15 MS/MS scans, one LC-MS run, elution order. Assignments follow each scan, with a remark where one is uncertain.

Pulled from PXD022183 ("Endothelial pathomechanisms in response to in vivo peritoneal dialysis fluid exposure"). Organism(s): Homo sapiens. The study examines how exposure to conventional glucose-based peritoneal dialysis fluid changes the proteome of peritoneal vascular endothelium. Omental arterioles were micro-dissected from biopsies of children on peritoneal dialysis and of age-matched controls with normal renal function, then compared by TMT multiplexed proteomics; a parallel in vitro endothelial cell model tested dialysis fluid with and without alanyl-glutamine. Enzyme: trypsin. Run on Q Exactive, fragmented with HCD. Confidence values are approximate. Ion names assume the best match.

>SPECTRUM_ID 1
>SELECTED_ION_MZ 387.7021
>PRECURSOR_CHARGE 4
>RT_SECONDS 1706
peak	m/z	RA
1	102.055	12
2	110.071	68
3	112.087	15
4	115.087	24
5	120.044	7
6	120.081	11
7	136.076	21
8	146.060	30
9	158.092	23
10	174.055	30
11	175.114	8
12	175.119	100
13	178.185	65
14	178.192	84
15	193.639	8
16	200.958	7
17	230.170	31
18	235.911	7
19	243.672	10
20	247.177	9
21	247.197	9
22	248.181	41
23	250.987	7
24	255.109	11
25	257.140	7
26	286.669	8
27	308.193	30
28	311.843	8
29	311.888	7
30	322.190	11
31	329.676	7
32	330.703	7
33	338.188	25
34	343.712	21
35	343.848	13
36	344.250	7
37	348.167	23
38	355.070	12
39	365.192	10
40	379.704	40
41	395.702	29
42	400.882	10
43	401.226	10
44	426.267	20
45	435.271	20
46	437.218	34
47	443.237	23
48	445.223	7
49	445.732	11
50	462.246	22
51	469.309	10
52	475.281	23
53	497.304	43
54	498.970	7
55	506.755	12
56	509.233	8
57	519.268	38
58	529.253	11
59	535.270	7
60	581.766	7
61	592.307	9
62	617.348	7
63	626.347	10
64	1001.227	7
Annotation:
y1 +R: 175.119
y2 +W[Trp->Kynurenin]: 365.192
y3 +P: 462.246
y4 +G: 519.268
y5 2+ +R: 338.188
y6 2+ +D: 395.702
y10 2+: 581.766
b1 2+ +[TMT6plex]-R: 193.639
b4 2+ +GAE: 322.190
b5 2+ +D: 379.704
b6 2+ +D: 437.218
b7 3+ +R: 343.848
b9 2+ +GP: 592.307
y1-NH3: 158.092
y2-NH3: 348.167
y3-NH3: 445.223
y5-NH3 2+: 329.676
b2-NH3: 426.267
b3-NH3: 497.304
b4-NH3: 626.347
b7-NH3 2+: 506.755
b8-NH3 2+: 535.270
E immonium: 102.055
R-NH3 immonium: 112.087
tag ion: 230.170
Rank 1: [TMT6plex]-RGAEDDRGPW[Trp->Kynurenin]R
Match confidence: 90%

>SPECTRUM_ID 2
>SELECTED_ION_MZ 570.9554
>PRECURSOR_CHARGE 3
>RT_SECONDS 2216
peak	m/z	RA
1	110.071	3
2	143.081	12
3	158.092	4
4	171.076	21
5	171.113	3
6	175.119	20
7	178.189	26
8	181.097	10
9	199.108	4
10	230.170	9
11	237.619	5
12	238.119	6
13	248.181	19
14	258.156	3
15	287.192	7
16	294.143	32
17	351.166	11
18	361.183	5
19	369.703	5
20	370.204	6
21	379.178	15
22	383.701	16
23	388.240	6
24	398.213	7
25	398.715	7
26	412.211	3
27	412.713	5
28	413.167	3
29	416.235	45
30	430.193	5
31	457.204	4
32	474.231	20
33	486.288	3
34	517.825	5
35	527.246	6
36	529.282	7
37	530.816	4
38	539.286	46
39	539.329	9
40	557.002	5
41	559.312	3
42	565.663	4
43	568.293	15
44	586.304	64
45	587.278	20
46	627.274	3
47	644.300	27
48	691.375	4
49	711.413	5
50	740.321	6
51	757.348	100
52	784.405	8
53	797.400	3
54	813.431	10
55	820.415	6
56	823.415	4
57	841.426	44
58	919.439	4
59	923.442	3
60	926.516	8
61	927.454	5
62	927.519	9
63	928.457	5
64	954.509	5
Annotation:
y1 +R: 175.119
y3 +GE: 361.183
y3 2+: 181.097
y4 +P[Oxidation]: 474.231
y4 2+: 237.619
y5 +P[Oxidation]: 587.278
y5 2+: 294.143
y6 +G: 644.300
y7 +P[Oxidation]: 757.348
y7 2+: 379.178
y9 +GL: 927.454
b1 +[TMT6plex]-G: 287.192
b2 +E: 416.235
b3 +P[Oxidation]: 529.282
b4 +G: 586.304
b6 +PT: 784.405
b7 +G: 841.426
b8 +L: 954.509
y1-NH3: 158.092
y4-NH3: 457.204
y6-NH3: 627.274
y7-NH3: 740.321
b4-H2O: 568.293
b7-H2O: 823.415
a2: 388.240
a7: 813.431
a8: 926.516
int(P[Oxidation]G-CO): 143.081
int(P[Oxidation]G): 171.076
int(GL): 171.113
int(PT): 199.108
int(P[Oxidation]P[Oxidation]GE): 413.167
int(P[Oxidation]GPTGL): 539.286
tag ion: 230.170
a8 isotope: 927.519
y9 isotope: 928.457
Rank 1: [TMT6plex]-GEP[Oxidation]GPTGLP[Oxidation]GP[Oxidation]P[Oxidation]GER
Match confidence: 90%

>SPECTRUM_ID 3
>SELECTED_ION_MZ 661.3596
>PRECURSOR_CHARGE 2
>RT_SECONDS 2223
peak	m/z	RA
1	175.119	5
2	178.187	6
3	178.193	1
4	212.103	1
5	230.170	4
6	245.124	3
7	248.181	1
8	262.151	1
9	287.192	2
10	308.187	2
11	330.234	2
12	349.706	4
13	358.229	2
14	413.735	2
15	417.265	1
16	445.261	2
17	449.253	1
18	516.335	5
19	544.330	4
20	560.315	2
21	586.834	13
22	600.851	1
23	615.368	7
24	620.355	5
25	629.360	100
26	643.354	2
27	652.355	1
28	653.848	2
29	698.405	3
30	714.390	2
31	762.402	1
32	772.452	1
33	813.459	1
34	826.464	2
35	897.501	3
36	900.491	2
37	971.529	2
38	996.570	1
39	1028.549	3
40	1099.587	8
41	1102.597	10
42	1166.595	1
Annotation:
y1 +R: 175.119
y2 +S: 262.151
y5 +QAV: 560.315
b1 +[TMT6plex]-G: 287.192
b2 +A: 358.229
b3 +S: 445.261
b4 +V: 544.330
b5 +A: 615.368
b6 +M[Oxidation]: 762.402
y2-NH3: 245.124
y6-CH4SO: 643.354
y7-CH4SO: 714.390
y8-CH4SO: 813.459
y9-CH4SO: 900.491
y10-CH4SO: 971.529
b6-CH4SO: 698.405
b7-CH4SO: 826.464
b8-CH4SO: 897.501
b9-CH4SO: 996.570
a2: 330.234
a3: 417.265
a4: 516.335
parent-CH4SO 2+: 629.360
parent-H2O 2+: 652.355
tag ion: 230.170
Rank 1: [TMT6plex]-GASVAM[Oxidation]QAVSR
Match confidence: 90%

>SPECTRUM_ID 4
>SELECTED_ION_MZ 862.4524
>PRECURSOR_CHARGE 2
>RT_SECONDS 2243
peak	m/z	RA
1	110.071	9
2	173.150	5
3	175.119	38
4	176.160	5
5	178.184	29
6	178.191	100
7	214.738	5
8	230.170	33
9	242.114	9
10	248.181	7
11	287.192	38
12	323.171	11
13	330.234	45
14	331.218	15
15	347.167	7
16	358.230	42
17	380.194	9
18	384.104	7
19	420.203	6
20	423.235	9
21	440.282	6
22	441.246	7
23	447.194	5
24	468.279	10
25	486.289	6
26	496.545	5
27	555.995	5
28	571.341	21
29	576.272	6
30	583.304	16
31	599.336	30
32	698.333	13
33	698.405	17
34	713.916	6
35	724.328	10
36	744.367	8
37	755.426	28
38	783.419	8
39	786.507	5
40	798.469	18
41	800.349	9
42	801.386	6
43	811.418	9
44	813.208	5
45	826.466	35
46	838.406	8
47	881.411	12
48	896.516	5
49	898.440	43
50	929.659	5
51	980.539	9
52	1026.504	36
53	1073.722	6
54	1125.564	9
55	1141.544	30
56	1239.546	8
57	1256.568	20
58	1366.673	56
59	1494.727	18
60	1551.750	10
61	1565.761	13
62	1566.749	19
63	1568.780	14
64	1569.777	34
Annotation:
y1 +R: 175.119
y3 +GD: 347.167
y6 +GAT: 576.272
y8 +PA: 744.367
y9 +G: 801.386
y10 +P: 898.440
y12 +GA: 1026.504
y13 +V: 1125.564
y16 +P[Oxidation]GA: 1366.673
b1 +[TMT6plex]-G: 287.192
b2 +A: 358.230
b5 +P[Oxidation]GA: 599.336
b6 +V: 698.405
b7 +G: 755.426
b8 +A: 826.466
b10 +PG: 980.539
y10-NH3: 881.411
a2: 330.234
a5: 571.341
a8: 798.469
int(AP[Oxidation]G): 242.114
int(APGP): 323.171
int(PGPAG): 380.194
tag ion: 230.170
Rank 1: [TMT6plex]-GAP[Oxidation]GAVGAPGPAGATGDR
Match confidence: 70%

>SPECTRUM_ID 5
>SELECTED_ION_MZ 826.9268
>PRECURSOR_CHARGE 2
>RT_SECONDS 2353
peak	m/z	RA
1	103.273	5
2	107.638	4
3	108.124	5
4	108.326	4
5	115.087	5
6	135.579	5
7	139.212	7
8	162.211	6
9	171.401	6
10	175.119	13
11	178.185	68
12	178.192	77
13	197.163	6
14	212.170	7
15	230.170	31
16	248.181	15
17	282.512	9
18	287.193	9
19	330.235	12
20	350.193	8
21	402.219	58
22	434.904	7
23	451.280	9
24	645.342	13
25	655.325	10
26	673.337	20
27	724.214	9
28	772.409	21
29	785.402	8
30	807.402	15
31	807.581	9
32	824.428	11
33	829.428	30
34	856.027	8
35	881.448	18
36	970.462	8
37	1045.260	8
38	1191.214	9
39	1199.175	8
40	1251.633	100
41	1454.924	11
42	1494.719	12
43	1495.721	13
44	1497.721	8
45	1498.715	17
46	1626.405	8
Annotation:
y1 +R: 175.119
y8: 824.428
y9 +G: 881.448
y13: 1251.633
b1 +[TMT6plex]-G: 287.193
b2 +D: 402.219
b5 +P[Oxidation]GT: 673.337
b6 +V: 772.409
b7 +G: 829.428
y8-NH3: 807.402
b5-H2O: 655.325
a5: 645.342
tag ion: 230.170
Rank 1: [TMT6plex]-GDP[Oxidation]GTVGPP[Oxidation]GPVGER
Match confidence: 35%

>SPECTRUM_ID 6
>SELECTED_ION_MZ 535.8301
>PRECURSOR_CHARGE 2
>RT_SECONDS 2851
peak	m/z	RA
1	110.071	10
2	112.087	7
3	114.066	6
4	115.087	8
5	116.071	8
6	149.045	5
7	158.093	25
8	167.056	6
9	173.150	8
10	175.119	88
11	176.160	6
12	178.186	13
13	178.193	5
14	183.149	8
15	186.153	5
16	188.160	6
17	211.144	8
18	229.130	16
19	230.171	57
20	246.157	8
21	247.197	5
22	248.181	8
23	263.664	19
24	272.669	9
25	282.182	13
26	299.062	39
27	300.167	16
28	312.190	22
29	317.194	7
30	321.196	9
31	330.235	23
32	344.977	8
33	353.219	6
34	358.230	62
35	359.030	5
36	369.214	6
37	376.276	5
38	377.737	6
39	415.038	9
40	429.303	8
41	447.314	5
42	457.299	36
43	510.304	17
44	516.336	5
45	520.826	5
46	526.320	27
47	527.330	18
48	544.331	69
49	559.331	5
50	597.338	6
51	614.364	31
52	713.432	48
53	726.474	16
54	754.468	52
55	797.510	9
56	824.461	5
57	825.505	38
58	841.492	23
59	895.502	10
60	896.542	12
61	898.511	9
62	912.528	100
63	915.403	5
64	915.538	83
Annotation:
y1 +R: 175.119
y2 +A: 246.157
y3 +A: 317.194
y5 +PL: 527.330
y6 +S: 614.364
y7 +V: 713.432
b1 +[TMT6plex]-Q: 358.230
b2 +V: 457.299
b3 +S: 544.331
b5 +PL: 754.468
b6 +A: 825.505
b7 +A: 896.542
y1-NH3: 158.093
y2-NH3: 229.130
y3-NH3: 300.167
y5-NH3: 510.304
y6-NH3: 597.338
b3-H2O: 526.320
a1: 330.235
a2: 429.303
a3: 516.336
a5: 726.474
a6: 797.510
int(PL-CO): 183.149
int(PL): 211.144
int(PLA): 282.182
int(PLAA): 353.219
int(SPLA): 369.214
R-NH3 immonium: 112.087
tag ion: 230.171
Rank 1: [TMT6plex]-QVSPLAAR
Match confidence: 99%

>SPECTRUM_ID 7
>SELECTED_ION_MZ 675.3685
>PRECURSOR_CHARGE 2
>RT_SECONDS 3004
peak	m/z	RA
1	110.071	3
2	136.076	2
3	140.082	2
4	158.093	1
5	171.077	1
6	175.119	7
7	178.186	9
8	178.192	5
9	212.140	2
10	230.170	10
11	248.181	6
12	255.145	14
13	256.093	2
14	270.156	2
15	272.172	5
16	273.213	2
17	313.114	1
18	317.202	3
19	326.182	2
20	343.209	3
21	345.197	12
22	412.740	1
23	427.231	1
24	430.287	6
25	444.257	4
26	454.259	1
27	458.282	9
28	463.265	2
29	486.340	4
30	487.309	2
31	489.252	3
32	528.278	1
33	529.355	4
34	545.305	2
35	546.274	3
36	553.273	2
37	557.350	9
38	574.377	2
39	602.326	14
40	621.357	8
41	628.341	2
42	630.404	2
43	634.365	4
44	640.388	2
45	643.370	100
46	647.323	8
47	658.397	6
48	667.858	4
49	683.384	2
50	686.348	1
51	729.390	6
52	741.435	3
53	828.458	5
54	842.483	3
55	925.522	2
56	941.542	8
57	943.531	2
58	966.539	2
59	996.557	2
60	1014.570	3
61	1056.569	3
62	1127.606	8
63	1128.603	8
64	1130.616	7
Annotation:
y1 +R: 175.119
y2 +P: 272.172
y3 +A: 343.209
y4 +T: 444.257
y5 +T: 545.305
b1 +[TMT6plex]-N[Deamidated]: 345.197
b2 +L: 458.282
b3 +V: 557.350
b4 +T: 658.397
y1-NH3: 158.093
y2-NH3: 255.145
y3-NH3: 326.182
y4-NH3: 427.231
y5-NH3: 528.278
y6-CH4SO: 628.341
y7-CH4SO: 729.390
y8-CH4SO: 828.458
y9-CH4SO: 941.542
b4-H2O: 640.388
b5-CH4SO: 741.435
b6-CH4SO: 842.483
b7-CH4SO: 943.531
b8-CH4SO: 1014.570
a1: 317.202
a2: 430.287
a3: 529.355
a4: 630.404
parent-CH4SO 2+: 643.370
tag ion: 230.170
Rank 1: [TMT6plex]-N[Deamidated]LVTM[Oxidation]TTAPR
Match confidence: 99%

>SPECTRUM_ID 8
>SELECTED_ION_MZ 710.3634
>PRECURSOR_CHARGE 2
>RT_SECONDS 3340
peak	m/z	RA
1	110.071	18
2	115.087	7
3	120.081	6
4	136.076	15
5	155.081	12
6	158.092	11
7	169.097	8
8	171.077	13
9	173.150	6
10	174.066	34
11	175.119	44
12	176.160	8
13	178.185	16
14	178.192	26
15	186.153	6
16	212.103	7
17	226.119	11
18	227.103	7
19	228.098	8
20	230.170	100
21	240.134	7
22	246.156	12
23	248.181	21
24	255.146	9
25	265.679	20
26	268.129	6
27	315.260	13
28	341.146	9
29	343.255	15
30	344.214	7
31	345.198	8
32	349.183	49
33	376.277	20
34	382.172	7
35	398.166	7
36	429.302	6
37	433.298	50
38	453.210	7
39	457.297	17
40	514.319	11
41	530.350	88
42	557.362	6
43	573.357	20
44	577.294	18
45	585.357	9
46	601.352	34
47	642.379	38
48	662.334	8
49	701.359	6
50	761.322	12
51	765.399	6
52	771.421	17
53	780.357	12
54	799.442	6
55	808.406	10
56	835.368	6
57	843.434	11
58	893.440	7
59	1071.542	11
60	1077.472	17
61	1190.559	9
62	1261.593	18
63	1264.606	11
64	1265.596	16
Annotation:
y1 +R: 175.119
y3 +SS: 349.183
y5 +VE: 577.294
y9: 1077.472
b1 +[TMT6plex]-L: 343.255
b5: 843.434
b7 +VE: 1071.542
y1-NH3: 158.092
a1: 315.260
parent-H2O 2+: 701.359
tag ion: 230.170
Rank 1: [TMT6plex]-LP[Oxidation]EEEVESSR
Match confidence: 55%

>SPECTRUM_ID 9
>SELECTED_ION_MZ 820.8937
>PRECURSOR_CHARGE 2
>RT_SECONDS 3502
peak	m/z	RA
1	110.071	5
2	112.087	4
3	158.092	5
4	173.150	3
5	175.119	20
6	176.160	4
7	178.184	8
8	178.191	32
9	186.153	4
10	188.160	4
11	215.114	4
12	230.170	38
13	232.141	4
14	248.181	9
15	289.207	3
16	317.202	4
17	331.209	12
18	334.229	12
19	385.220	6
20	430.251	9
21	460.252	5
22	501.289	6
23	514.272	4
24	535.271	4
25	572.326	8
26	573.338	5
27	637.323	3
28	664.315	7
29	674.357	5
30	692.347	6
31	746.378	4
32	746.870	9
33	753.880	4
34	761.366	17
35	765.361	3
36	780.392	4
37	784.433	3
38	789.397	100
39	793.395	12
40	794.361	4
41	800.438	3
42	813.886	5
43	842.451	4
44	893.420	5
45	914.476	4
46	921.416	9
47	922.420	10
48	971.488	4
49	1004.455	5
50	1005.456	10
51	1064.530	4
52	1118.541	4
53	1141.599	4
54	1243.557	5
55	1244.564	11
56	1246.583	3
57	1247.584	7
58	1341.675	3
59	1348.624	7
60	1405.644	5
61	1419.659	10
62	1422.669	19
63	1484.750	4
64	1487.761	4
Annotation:
y1 +R: 175.119
y2 +G: 232.141
y3 +V: 331.209
y4 +E: 460.252
y5 +I: 573.338
b1 +[TMT6plex]-S: 317.202
b2 +W[Dioxidation]: 535.271
b3 +E: 664.315
b5 +EQ: 921.416
y1-NH3: 158.092
y2-NH3: 215.114
y7-CH4SO: 784.433
b6-CH4SO: 1004.455
b8-CH4SO: 1246.583
a1: 289.207
a5: 893.420
R-NH3 immonium: 112.087
tag ion: 230.170
b5 isotope: 922.420
Rank 1: [TMT6plex]-SW[Dioxidation]EEQM[Oxidation]IEVGR
Match confidence: 40%

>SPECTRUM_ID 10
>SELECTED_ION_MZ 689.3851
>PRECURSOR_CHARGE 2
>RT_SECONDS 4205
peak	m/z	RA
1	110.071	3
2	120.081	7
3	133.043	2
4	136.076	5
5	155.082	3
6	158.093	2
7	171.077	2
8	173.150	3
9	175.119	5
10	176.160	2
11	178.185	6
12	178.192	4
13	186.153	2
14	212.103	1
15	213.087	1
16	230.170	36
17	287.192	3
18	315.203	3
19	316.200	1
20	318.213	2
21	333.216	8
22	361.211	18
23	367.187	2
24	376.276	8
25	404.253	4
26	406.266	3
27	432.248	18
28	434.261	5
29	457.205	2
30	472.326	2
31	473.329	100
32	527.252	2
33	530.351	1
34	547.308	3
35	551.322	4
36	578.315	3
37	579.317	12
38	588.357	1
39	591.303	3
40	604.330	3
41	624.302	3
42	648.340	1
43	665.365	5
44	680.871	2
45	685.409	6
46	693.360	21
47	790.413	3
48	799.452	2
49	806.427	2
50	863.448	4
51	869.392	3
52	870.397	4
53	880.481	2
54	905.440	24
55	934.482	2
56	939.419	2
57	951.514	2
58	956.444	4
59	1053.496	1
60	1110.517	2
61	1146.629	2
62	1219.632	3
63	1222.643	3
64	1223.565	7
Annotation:
y1 +K[TMT6plex]: 376.276
y2 +P: 473.329
y3 +D: 588.357
y4 +P: 685.409
y5 +N: 799.452
b1 +[TMT6plex]-M: 361.211
b2 +A: 432.248
b3 +F: 579.317
b4 +N: 693.360
b5 +P: 790.413
b6 +D: 905.440
a1: 333.216
a2: 404.253
a3: 551.322
a4: 665.365
parent-NH3 2+: 680.871
int(NP): 212.103
int(PD): 213.087
F immonium: 120.081
tag ion: 230.170
Rank 1: [TMT6plex]-MAFNPDPK[TMT6plex]
Match confidence: 99%

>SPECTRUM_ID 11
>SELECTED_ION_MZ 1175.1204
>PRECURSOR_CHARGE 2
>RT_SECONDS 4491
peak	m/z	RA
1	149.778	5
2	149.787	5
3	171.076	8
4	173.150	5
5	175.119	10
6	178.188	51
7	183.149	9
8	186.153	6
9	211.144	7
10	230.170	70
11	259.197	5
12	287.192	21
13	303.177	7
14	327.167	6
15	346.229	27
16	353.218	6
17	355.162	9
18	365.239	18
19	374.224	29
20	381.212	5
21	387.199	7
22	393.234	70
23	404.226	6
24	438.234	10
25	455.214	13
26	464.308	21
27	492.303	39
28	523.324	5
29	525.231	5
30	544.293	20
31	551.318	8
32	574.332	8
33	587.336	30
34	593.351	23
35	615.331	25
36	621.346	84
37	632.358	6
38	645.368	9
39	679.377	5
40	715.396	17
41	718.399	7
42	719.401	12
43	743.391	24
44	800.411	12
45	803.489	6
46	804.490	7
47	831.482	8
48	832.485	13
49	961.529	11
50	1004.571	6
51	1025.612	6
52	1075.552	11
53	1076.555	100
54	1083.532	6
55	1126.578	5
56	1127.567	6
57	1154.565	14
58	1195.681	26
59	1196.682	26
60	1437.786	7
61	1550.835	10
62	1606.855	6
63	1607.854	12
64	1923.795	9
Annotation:
y1 +R: 175.119
y3 +GA: 303.177
y4 +T: 404.226
y6 +GI: 574.332
y7 +A: 645.368
y11: 1025.612
y13 +P[Oxidation]G: 1195.681
y18: 1606.855
b1 +[TMT6plex]-G: 287.192
b2 +S: 374.224
b4 +P[Oxidation]G: 544.293
b5 +A: 615.331
b6 +Q: 743.391
b7 +G: 800.411
b10 +P[Oxidation]P[Oxidation]G: 1083.532
b11 +A: 1154.565
y4-NH3: 387.199
a1: 259.197
a2: 346.229
a5: 587.336
a6: 715.396
a11: 1126.578
int(P[Oxidation]P[Oxidation]GA): 355.162
int(P[Oxidation]GPL): 381.212
int(P[Oxidation]GPLG): 438.234
int(P[Oxidation]P[Oxidation]GAP[Oxidation]G): 525.231
int(P[Oxidation]GPLGI): 551.318
tag ion: 230.170
y13 isotope: 1196.682
Rank 1: [TMT6plex]-GSP[Oxidation]GAQGP[Oxidation]P[Oxidation]GAP[Oxidation]GPLGIAGITGAR
Match confidence: 75%

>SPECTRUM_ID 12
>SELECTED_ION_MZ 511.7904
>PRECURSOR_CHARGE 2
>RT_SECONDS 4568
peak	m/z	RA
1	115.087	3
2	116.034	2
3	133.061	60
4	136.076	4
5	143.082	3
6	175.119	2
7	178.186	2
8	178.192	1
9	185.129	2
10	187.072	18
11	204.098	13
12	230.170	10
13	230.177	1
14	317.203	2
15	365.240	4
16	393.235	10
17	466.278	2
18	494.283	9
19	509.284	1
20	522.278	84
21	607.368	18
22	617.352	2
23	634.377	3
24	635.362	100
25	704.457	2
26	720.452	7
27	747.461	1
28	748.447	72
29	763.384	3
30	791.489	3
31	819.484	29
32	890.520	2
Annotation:
y1 +N: 133.061
y2 +A: 204.098
b1 +[TMT6plex]-Y: 393.235
b2 +E: 522.278
b3 +I: 635.362
b4 +L: 748.447
b5 +A: 819.484
b6 +A: 890.520
y1-NH3: 116.034
y2-NH3: 187.072
b3-H2O: 617.352
a1: 365.240
a2: 494.283
a3: 607.368
a4: 720.452
a5: 791.489
int(AA-CO): 115.087
int(AA): 143.082
int(LA): 185.129
Y immonium: 136.076
tag ion: 230.170
Rank 1: [TMT6plex]-YEILAAN
Match confidence: 99%

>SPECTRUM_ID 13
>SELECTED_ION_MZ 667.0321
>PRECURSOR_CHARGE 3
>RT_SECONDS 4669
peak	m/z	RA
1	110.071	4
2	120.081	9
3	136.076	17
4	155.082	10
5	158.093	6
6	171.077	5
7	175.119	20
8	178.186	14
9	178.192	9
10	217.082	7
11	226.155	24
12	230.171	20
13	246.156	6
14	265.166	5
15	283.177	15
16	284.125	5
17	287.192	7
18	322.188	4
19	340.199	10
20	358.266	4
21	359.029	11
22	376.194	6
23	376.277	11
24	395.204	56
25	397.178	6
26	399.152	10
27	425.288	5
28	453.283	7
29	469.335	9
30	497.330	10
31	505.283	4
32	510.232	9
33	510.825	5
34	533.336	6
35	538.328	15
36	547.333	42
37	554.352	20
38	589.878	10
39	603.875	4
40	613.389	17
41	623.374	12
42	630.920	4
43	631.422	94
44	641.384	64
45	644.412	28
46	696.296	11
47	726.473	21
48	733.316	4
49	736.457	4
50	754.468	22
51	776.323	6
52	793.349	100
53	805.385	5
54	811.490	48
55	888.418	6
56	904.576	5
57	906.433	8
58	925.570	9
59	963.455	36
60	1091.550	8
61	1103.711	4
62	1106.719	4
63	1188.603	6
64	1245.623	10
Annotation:
y1 +R: 175.119
y3 +GY: 395.204
y4 +D: 510.232
y6 +GE: 696.296
y7 +P: 793.349
y7 2+: 397.178
y8 +I: 906.433
y9 +G: 963.455
b2 +GP: 155.082
b10 2+: 547.333
b11 2+ +I: 603.875
y1-NH3: 158.093
y7-NH3: 776.323
y8-H2O: 888.418
b10-H2O 2+: 538.328
int(PGE): 284.125
int(PGED): 399.152
Y immonium: 136.076
tag ion: 230.171
Rank 1: GPIGSIGPK[TMT6plex]GIPGEDGYR
Match confidence: 90%

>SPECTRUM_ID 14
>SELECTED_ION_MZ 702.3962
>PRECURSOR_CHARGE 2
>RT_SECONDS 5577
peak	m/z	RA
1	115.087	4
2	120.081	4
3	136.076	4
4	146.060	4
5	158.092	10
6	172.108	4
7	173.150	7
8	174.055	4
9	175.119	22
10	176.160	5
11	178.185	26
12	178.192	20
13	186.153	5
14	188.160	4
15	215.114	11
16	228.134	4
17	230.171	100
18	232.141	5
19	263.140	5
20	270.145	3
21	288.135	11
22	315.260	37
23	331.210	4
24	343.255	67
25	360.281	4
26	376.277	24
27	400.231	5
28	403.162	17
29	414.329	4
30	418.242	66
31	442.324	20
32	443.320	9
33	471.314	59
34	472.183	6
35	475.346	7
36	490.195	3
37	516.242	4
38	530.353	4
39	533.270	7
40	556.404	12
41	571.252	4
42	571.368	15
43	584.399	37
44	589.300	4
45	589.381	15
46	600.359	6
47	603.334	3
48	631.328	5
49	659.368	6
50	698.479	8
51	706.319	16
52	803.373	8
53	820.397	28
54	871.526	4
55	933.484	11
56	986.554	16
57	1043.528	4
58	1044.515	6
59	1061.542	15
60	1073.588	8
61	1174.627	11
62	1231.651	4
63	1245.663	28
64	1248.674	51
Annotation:
y1 +R: 175.119
y2 +G: 232.141
y3 +V: 331.210
y4 +S: 418.242
y5 +D: 533.270
y7 +PW[Trp->Kynurenin]: 820.397
y8 +L: 933.484
y9 +Q: 1061.542
b1 +[TMT6plex]-I: 343.255
b2 +Q: 471.314
b3 +L: 584.399
b5 +PW[Trp->Kynurenin]: 871.526
b6 +D: 986.554
b7 +S: 1073.588
y1-NH3: 158.092
y2-NH3: 215.114
y4-H2O: 400.231
y5-NH3: 516.242
y6-NH3: 706.319
y7-NH3: 803.373
y9-H2O: 1043.528
y9-NH3: 1044.515
a1: 315.260
a2: 443.320
a3: 556.404
int(PW[Trp->Kynurenin]): 288.135
int(PW[Trp->Kynurenin]D): 403.162
int(PW[Trp->Kynurenin]DS): 490.195
tag ion: 230.171
Rank 1: [TMT6plex]-IQLPW[Trp->Kynurenin]DSVGR
Match confidence: 90%

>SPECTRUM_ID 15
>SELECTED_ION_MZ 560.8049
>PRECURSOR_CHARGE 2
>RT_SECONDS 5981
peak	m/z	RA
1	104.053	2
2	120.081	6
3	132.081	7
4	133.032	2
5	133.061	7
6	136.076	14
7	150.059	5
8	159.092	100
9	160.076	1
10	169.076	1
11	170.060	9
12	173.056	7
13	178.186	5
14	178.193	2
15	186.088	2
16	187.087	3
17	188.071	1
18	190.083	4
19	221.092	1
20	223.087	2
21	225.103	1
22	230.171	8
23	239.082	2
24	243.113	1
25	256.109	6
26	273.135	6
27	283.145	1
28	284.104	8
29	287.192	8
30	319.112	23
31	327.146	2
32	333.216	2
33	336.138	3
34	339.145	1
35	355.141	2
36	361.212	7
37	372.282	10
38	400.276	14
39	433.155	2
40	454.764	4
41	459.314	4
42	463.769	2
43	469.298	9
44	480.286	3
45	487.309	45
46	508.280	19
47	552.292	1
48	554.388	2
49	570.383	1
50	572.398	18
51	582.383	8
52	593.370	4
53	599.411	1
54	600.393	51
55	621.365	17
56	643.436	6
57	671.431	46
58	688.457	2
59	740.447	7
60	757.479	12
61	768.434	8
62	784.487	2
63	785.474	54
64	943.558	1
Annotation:
y1 +M: 150.059
y2 +W: 336.138
b1 +[TMT6plex]-G: 287.192
b2 +I: 400.276
b3 +S: 487.309
b4 +L: 600.393
b5 +A: 671.431
b6 +N: 785.474
y3-NH3: 433.155
b3-H2O: 469.298
b4-H2O: 582.383
a2: 372.282
a3: 459.314
a4: 572.398
a5: 643.436
a6: 757.479
parent-NH3 2+: 552.292
int(AN): 186.088
M immonium: 104.053
W immonium: 159.092
tag ion: 230.171
Rank 1: [TMT6plex]-GISLANWM
Match confidence: 99%